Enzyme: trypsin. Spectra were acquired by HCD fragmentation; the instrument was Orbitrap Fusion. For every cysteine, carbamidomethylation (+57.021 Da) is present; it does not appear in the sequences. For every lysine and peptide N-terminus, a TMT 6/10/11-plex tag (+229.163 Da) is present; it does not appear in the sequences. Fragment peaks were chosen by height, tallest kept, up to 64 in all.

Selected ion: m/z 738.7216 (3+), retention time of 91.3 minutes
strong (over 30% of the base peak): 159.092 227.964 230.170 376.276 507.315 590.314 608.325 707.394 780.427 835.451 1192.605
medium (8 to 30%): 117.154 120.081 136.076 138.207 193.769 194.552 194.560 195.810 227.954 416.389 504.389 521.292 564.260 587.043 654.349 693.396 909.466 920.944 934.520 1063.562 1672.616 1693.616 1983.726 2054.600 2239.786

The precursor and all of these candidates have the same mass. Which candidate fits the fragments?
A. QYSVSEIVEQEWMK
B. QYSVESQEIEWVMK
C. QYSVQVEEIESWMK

C, which is QYSVQVEEIESWMK.

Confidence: very high, 99%
Fragment assignments: b5+ 835.45; y2+ 507.32; y1+ 376.28; b4+ 707.39; b3+ 608.33; immonium W 159.09; y4+ 780.43; tag ion 230.17; b8+ 1192.61; b3-H2O+ 590.31; y3+ 693.40; y5+ 909.47; b6+ 934.52; b7+ 1063.56; immonium Y 136.08; b2+ 521.29